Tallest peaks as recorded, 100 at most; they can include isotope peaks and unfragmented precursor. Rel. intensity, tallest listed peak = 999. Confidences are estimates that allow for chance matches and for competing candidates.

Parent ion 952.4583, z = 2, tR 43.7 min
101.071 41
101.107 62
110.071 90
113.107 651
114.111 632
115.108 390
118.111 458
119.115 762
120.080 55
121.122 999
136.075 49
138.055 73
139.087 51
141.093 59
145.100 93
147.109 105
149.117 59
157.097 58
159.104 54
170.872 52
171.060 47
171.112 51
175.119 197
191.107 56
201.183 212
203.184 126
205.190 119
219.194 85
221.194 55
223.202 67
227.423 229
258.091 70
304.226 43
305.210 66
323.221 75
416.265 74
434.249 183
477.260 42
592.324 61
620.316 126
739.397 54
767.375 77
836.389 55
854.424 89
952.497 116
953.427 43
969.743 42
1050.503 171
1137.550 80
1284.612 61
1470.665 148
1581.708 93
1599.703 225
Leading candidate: [+304.2054]-EGEFSPC[+57.0215]FTELQR, 99%
Theoretical neutral mass: 1902.9089 Da
Cleavages seen: 6 of 12
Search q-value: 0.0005
Stretches of unproven order: G2-E3, P6-E10, L11-Q12
Ion assignments: imm. Q = 101.07, reporter = 113.11, reporter = 114.11, reporter = 115.11, reporter = 118.11, reporter = 119.12, reporter = 121.12, y1 = 175.12, intact tag = 305.21, y3 = 416.27, b1 = 434.25, a3 = 592.32, b3 = 620.32, a4 = 739.40, b4 = 767.38, b5 = 854.42, y8 = 1050.50, y9 = 1137.55, y10 = 1284.61, y12 = 1470.67

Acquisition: In terms of species, the sample is from Capra hircus. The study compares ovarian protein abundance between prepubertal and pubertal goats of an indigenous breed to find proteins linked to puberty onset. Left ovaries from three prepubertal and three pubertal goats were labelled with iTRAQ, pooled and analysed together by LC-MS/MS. Sample conditions: strain: Anhui white goat; material: ovary; itraq mix: prepubertal and pubertal ovaries. Proteins were cut into peptides with trypsin. Acquisition instrument: Q Exactive HF.